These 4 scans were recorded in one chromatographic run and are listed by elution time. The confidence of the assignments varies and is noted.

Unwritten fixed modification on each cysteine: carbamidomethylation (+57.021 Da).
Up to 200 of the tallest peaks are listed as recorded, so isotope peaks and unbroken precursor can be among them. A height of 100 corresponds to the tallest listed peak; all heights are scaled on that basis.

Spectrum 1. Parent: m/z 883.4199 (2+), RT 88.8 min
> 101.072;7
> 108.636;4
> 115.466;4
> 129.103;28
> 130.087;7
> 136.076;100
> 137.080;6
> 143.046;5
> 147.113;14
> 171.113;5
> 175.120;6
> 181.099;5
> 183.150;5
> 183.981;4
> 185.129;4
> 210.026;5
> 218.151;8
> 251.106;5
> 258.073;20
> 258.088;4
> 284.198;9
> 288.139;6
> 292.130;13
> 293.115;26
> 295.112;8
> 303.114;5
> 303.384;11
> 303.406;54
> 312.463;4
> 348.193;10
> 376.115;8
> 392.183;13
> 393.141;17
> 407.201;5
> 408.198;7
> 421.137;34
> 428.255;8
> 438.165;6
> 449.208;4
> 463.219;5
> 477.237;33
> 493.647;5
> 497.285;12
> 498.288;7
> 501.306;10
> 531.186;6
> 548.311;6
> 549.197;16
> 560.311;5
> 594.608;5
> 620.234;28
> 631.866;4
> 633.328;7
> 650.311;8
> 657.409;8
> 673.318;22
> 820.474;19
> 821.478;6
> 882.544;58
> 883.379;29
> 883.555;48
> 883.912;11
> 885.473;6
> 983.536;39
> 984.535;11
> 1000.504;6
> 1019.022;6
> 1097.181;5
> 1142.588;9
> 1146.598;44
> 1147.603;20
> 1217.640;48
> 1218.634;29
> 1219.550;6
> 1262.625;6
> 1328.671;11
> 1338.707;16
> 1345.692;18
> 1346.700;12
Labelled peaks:
y1 +K	147.113
y2 +A	218.151
y5 +PSV	501.306
y6 +R	657.409
y7 +Y	820.474
y8 +Y	983.536
y9 +Y	1146.598
y10 +A	1217.640
y11 +Q	1345.692
b1 +[Formyl]-N	143.046
b2 +D	258.073
b3 +Y	421.137
b4 +Q	549.197
b5 +A	620.234
y1-H2O	129.103
y1-NH3	130.087
y11-NH3	1328.671
b4-H2O	531.186
a3	393.141
int(VA)	171.113
int(YQ)	292.130
imm(Q)	101.072
imm(Y)	136.076
imm(Y) isotope	137.080
y7 isotope	821.478
y8 isotope	984.535
y9 isotope	1147.603
y10 isotope	1218.634
y11 isotope	1346.700
Peptide: [Formyl]-NDYQAYYYRPSVAK, probability 0.90

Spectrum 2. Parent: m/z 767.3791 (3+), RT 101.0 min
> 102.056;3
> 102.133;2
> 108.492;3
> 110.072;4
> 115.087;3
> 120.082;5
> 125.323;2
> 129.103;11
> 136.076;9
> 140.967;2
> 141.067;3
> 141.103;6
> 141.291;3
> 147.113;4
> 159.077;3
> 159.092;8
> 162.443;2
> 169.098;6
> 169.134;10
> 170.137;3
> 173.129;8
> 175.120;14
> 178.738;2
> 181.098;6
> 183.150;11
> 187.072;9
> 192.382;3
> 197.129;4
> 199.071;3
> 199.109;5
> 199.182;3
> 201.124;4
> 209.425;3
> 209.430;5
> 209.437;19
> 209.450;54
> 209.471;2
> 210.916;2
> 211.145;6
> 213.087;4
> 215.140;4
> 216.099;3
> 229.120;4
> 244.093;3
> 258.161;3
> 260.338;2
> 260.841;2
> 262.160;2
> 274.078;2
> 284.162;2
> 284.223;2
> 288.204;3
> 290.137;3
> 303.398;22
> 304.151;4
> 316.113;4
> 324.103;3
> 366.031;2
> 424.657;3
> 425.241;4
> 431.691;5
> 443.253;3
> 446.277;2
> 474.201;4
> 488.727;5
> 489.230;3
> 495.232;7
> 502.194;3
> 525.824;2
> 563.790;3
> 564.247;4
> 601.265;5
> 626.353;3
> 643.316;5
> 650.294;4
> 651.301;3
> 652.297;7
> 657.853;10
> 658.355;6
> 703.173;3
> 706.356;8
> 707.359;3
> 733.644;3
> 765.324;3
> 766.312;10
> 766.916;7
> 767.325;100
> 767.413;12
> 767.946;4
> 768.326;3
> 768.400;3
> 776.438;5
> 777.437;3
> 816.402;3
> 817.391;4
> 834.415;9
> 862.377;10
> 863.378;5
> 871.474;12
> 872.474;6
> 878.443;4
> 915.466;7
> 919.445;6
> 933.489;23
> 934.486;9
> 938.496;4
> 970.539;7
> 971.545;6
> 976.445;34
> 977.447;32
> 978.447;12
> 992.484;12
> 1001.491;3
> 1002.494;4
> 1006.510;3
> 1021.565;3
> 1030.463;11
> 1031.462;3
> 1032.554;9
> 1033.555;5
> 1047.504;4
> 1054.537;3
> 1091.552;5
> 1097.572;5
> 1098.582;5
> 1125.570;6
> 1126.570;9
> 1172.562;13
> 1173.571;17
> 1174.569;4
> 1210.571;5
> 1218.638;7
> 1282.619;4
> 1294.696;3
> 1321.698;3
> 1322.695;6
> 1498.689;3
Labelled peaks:
y1 +R	175.120
y4 +EEM	564.247
y8	976.445
y8^2	488.727
y10 +PV	1172.562
y18^2	992.484
b2 +SL	201.124
b6	643.316
b11	1126.570
b11^2	563.790
b13 +PV	1322.695
y7-NH3	862.377
y7-NH3^2	431.691
a2	173.129
imm(E)	102.056
y8^2 isotope	489.230
y7-NH3 isotope	863.378
y8 isotope	977.447
y8 2nd isotope	978.447
y10 isotope	1173.571
y10 2nd isotope	1174.569
Peptide: SLNGRDPLSN[Deamidated]APVPISDEEMR with an M+2 precursor, probability 0.60

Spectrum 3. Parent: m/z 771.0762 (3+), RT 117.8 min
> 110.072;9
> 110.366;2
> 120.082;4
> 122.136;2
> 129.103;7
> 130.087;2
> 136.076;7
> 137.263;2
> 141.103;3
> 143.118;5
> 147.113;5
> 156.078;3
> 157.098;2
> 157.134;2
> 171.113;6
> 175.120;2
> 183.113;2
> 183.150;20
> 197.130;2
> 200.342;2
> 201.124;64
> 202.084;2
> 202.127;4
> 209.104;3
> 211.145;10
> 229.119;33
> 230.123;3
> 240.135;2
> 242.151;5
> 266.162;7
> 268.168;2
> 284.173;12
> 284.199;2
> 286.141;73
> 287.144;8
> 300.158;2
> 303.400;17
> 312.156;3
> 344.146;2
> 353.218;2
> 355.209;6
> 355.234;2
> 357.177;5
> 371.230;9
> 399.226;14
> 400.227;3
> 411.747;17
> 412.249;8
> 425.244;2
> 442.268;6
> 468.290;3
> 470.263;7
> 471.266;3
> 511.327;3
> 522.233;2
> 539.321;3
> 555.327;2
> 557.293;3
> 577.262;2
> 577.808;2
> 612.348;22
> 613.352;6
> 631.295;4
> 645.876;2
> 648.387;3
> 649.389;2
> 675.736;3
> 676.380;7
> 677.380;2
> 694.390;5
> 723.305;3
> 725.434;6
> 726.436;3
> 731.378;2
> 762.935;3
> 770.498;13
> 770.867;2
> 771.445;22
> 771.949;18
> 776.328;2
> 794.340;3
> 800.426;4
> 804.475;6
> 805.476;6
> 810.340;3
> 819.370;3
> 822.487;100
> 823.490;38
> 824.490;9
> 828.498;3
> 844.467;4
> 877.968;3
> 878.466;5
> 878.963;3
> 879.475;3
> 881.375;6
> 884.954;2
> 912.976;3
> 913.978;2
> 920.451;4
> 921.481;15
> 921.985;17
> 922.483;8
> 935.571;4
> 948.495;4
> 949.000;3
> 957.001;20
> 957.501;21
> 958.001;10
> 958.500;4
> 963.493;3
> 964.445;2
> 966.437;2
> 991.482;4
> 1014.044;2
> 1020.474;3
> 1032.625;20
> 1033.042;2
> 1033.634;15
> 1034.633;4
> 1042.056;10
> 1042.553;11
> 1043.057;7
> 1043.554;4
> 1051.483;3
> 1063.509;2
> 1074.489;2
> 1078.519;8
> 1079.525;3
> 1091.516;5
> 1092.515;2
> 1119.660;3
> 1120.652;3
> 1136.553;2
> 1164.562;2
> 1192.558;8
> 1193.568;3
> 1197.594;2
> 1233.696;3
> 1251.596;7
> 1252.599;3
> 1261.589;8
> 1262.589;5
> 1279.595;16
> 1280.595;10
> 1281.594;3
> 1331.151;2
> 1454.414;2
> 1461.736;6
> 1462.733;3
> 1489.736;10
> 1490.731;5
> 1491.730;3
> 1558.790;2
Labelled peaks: nothing assigned
Peptide: not identified

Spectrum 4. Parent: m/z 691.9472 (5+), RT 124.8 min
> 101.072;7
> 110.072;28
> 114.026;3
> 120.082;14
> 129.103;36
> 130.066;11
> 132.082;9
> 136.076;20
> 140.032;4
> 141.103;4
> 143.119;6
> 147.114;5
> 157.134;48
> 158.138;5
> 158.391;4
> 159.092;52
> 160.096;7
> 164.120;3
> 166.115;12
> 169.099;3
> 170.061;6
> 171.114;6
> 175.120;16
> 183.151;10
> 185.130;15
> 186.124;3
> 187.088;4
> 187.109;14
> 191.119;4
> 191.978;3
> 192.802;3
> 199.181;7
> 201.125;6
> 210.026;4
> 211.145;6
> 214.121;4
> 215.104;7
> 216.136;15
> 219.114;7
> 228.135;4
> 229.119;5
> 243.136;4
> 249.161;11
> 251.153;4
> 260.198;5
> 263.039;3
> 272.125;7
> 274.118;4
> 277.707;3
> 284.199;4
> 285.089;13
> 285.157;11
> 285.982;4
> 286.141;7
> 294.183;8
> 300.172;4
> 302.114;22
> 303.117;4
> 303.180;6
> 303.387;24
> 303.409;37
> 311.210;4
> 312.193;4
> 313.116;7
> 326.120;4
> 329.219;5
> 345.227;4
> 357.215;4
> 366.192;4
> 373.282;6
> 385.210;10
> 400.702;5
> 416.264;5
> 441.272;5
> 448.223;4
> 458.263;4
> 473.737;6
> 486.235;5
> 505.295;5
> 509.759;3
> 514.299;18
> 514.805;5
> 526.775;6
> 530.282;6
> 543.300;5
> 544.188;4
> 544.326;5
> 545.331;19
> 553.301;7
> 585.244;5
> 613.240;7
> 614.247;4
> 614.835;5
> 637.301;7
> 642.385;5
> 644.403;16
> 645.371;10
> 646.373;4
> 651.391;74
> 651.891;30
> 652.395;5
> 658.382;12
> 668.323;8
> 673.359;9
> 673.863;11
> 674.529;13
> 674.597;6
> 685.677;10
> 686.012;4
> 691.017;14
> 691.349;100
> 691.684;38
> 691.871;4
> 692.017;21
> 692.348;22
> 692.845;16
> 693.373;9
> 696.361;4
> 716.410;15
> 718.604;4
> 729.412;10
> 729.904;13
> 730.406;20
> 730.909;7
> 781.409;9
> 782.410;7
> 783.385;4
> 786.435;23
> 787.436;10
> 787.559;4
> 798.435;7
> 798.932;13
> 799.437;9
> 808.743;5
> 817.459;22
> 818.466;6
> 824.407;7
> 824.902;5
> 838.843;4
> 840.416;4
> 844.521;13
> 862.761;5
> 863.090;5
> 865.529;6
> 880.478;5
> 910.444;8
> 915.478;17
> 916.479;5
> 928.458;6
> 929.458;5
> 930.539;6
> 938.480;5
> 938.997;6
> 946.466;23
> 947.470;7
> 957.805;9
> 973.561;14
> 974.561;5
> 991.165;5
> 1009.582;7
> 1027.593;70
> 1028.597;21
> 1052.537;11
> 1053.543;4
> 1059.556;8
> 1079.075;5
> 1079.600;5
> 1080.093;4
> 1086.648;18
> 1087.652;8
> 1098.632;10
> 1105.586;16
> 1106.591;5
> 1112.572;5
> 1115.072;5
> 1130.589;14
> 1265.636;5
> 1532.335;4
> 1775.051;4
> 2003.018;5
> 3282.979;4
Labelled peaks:
y1 +R	175.120
y3 +GI	345.227
y7	729.412
y8 +G	786.435
y9 +E	915.478
y10 +H	1052.537
y10^2	526.775
b2 +AL	185.130
b4 +WD	486.235
y8-NH3^2	385.210
a2	157.134
int(GVG)	214.121
int(DVG)	272.125
int(GLD)	286.141
imm(H)	110.072
imm(F)	120.082
imm(Y)	136.076
imm(W)	159.092
a2 isotope	158.138
imm(W) isotope	160.096
y8 isotope	787.436
y9 isotope	916.479
y10 isotope	1053.543
Peptide: ALWDVGLDYGHGTGHGVGHFLNVHEGPMGVGIR with an M+1 precursor, probability 0.85 or ALWDVGLDYGHGTGHGVGHFLN[Deamidated]VHEGPMGVGIR, probability 0.05

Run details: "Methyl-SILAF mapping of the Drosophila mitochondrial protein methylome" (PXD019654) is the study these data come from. Sample origin: Drosophila melanogaster. The protease used was trypsin. Fragmentation type: HCD.